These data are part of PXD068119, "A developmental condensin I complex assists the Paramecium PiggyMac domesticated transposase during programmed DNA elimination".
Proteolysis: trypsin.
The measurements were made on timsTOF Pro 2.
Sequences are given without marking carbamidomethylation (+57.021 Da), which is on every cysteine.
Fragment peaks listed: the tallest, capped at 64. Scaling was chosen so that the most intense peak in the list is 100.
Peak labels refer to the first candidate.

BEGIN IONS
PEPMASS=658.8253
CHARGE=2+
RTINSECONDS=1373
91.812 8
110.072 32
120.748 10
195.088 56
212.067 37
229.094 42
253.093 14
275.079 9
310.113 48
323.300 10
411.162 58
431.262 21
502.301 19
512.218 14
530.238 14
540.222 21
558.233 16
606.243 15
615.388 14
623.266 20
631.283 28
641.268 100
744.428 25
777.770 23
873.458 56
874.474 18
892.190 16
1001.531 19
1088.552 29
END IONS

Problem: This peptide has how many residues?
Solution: The peptide is 12 residues long.

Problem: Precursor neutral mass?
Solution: 1315.636 Da. Working: subtract the proton mass 1.00728 from the m/z, then multiply by 2.

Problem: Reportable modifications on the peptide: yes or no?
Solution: No reportable modification.

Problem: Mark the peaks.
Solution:
431.262,y4
502.301,y5
615.388,y6
744.428,y7
1001.531,y9
1088.552,y10
229.094,b2
212.067,b2-NH3

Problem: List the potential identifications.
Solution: NNSQEELAANVK, very high, 99%

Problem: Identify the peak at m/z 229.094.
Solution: The peak at m/z 229.094 is b2: the first 2 residues (NN), charge 1+.